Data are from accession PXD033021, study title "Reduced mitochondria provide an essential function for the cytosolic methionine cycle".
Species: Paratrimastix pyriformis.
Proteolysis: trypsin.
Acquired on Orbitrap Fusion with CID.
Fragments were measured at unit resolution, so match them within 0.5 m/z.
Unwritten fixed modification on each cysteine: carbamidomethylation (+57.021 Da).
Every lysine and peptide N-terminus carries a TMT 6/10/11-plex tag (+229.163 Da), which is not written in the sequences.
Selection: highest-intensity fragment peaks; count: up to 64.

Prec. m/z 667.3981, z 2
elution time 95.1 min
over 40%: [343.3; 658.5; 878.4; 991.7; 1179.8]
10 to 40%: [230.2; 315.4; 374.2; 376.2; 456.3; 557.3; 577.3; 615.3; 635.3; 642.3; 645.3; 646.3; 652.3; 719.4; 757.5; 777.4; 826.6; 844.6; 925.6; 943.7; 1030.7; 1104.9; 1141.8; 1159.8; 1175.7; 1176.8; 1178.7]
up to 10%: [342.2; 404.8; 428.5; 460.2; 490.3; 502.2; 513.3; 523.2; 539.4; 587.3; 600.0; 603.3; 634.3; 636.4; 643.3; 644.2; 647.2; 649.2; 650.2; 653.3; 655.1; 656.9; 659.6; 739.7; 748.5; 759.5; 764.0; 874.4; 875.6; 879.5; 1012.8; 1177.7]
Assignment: LITISSVSER
Confidence: 0.99
Could also be: -
Molecular formula: C55[13C]4H105N14[15N]O19
Precursor error: +0.1 ppm
Matched intensity: 55%
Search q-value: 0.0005
Source protein: 40S ribosomal protein S25 (PAPYR_1812, A0ABQ8UUD8)
Neutral mass: 1332.782 Da
Order not fixed by the main ion series: I4-S5
Matched peaks:
ion	m/z
a1	315.4
b1	343.3
y3-17	374.2
a2	428.5
b2	456.3
y4	490.3
b3-18	539.4
b3	557.3
y5	577.3
y6-18	646.3
p-18(2+)	658.5
b5	757.5
y7-18	759.5
y7	777.4
b6-18	826.6
b6	844.6
y8	878.4
y8 13C	879.5
b7-18	925.6
b7	943.7
y9	991.7
b8	1030.7
b9	1159.8